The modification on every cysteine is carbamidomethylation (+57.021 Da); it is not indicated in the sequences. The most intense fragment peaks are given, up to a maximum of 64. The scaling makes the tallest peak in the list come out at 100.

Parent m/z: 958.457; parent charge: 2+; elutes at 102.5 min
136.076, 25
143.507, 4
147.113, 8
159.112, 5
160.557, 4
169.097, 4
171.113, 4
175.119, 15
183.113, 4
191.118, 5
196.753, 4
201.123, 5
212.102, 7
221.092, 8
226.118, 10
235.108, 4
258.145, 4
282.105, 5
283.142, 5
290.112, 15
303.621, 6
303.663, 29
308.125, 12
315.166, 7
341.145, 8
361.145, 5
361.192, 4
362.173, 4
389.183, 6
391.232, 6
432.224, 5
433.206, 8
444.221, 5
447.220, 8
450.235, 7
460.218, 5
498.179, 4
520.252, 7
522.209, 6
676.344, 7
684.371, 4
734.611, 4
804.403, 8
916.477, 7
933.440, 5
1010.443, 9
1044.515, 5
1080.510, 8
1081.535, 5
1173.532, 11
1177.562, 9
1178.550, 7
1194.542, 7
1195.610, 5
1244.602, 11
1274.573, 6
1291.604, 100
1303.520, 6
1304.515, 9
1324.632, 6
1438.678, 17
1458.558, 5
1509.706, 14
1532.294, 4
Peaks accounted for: -
Proposed peptide: none found
Neutral mass: 1914.899 Da

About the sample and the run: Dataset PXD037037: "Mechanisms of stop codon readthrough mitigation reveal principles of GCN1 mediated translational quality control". Species in the dataset: Caenorhabditis elegans and Homo sapiens. Peptides were generated by digestion with trypsin. How were the spectra acquired? On Q Exactive HF, using HCD.